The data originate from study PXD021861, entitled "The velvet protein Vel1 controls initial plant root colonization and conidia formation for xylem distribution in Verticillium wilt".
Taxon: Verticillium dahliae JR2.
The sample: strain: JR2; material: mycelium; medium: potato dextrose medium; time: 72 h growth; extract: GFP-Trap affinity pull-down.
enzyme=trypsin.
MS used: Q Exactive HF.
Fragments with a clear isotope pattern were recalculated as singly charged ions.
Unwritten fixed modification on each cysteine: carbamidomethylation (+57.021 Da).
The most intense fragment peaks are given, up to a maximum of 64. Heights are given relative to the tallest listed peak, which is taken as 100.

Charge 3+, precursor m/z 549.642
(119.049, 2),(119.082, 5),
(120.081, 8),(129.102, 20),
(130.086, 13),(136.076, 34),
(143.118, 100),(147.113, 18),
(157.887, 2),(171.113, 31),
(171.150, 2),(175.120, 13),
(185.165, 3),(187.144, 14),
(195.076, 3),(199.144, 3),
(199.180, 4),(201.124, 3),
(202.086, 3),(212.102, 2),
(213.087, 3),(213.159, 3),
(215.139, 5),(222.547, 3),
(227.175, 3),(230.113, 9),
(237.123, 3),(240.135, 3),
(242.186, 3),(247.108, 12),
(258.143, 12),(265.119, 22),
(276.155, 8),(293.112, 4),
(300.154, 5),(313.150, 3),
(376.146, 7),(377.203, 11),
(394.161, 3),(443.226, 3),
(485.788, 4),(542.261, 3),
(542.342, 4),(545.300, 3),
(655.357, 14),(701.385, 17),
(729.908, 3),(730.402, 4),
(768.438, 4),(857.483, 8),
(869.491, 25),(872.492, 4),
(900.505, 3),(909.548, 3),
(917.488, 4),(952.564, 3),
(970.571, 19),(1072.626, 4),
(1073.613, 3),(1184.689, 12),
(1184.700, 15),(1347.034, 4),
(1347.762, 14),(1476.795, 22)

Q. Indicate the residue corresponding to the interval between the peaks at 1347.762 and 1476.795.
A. For a gap of 129.033, the match is glutamate (E), with residue mass 129.043.

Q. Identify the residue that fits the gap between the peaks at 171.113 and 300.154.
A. Difference 129.041, in line with glutamate (E) (residue mass 129.043).

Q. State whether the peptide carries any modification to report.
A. None.

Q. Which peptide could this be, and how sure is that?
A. GIEYTIIRPGGLTEK
P(correct): 0.99

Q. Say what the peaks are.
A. 129.10 y1-H2O, 130.09 y1-NH3, 136.08 imm Y, 143.12 a2, 147.11 y1, 171.11 b2, 187.14 int(TI-CO), 199.18 int(II-CO), 212.10 int(PGG), 215.14 int(TI), 227.18 int(II), 237.12 int(YT-CO), 247.11 int(YT-H2O), 258.14 y2-H2O, 265.12 int(YT), 276.16 y2, 293.11 int(EY), 300.15 b3, 377.20 y3, 394.16 int(EYT), 485.79 y9++, 701.39 y7, 857.48 y8, 952.56 y9-H2O, 970.57 y9, 1184.70 y11, 1347.76 y12, 1476.80 y13

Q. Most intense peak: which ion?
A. The peak at m/z 143.118 is assigned to a2, which represents the first 2 residues (GI), charge 1+, minus CO.

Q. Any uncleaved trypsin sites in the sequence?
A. No, none.

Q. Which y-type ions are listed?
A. y1, y2, y3, y7, y8, y9, y11, y12 and y13.

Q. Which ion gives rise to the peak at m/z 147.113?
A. The peak at m/z 147.113 is the ion y1, which here means the last residue (K), charge 1+.